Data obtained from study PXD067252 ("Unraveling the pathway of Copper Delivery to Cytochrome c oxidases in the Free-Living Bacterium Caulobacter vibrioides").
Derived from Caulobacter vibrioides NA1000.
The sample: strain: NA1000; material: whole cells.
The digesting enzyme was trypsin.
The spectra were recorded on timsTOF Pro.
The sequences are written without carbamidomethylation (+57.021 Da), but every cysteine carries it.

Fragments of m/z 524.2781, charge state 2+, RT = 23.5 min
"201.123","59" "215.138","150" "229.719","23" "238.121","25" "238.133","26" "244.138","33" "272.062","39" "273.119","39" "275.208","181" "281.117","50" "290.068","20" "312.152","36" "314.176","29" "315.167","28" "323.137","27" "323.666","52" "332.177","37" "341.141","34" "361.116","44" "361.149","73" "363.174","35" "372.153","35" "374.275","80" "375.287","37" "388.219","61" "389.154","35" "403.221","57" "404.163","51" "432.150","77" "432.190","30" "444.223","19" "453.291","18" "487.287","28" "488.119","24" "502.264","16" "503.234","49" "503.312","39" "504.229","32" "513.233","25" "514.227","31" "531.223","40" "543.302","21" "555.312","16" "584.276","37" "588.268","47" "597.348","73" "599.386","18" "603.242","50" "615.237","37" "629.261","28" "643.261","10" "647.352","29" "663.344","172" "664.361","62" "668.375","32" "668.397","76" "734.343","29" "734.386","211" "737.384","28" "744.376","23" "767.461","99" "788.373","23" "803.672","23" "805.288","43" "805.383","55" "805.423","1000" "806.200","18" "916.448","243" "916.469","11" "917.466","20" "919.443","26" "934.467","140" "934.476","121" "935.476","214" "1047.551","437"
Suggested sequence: LEAACEVKK (very strong)
Modifications: only the fixed ones; Molecular formula: C44H78N12O15S; Calculated monoisotopic mass: 1046.5430 Da; Explained intensity: 54%; Protein: Pyruvate, phosphate dikinase (CCNA_01538, A0A0H3C7L8); Location: 705-713; Cleavage: one end was not made by the enzyme; Residues the ladder does not order: none
Annotated peaks: a2+ at 215.138; y2+ at 275.208; b3+ at 314.176; y5-NH3++ at 323.666; y5++ at 332.177; ACE internal at 361.116; y3+ at 374.275; y7++ at 403.221; y4+ at 503.312; y5+ at 663.344; y6+ at 734.386; y7+ at 805.423; y8-H2O+ at 916.448; y8+ at 934.467; precursor+ at 1047.551